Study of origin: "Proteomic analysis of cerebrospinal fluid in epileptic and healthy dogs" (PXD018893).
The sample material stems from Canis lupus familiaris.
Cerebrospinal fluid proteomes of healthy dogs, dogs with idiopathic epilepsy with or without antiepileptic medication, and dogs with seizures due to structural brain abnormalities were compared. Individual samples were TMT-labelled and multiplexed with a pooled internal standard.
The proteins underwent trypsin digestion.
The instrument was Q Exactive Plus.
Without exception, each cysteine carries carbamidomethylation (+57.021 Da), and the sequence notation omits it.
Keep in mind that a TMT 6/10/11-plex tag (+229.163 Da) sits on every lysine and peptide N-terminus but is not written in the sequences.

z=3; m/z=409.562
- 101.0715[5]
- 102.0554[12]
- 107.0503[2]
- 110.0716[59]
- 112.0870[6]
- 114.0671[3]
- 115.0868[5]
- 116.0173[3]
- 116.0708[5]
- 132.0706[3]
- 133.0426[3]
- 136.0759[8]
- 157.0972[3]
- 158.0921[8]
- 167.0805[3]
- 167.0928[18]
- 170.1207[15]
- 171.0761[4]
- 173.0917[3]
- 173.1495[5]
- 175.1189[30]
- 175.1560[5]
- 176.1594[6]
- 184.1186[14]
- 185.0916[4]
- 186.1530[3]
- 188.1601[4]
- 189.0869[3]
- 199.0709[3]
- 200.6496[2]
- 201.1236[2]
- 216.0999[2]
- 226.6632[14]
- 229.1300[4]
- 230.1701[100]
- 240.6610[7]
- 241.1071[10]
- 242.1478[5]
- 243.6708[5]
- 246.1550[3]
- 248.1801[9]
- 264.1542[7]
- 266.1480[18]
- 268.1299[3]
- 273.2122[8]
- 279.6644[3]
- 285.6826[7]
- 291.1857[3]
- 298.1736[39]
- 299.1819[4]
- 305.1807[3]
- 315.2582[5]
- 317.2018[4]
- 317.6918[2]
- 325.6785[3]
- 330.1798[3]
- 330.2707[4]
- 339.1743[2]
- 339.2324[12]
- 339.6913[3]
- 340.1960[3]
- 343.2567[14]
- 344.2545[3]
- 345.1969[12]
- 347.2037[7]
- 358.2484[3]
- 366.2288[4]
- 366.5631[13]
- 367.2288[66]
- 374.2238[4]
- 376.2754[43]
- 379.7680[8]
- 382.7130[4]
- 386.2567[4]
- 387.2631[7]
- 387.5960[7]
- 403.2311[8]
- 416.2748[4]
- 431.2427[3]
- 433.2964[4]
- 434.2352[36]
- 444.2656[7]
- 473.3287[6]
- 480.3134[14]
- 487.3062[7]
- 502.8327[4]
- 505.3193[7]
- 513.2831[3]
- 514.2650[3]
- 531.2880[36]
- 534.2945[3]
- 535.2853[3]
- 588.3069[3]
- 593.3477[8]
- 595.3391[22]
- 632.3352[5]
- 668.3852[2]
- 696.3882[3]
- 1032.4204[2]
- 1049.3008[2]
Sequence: HLDTPSTAR - near certain
Modifications: only the fixed ones
Molecular formula: C49[13C]4H88N15[15N]O17
Intensity explained: 55%
Neutral mass: 1225.664 Da
Matched peaks:
175.1189 y1
246.1550 y2
347.2037 y3
434.2352 y4
531.2880 y5
266.1480 y5²⁺
632.3352 y6
367.2288 b1
184.1186 b1²⁺
480.3134 b2
240.6610 b2²⁺
595.3391 b3
298.1736 b3²⁺
696.3882 b4
158.0921 y1-NH3
229.1300 y2-NH3
330.1798 y3-NH3
513.2831 y5-H2O
514.2650 y5-NH3
339.6913 b4-H2O²⁺
339.2324 a1
157.0972 internal-PS-CO
167.0805 internal-PS-H2O
171.0761 internal-ST-H2O
173.0917 internal-TA
185.0916 internal-PS
189.0869 internal-ST
110.0716 imm(H)
112.0870 imm(R-NH3)
230.1701 whole tag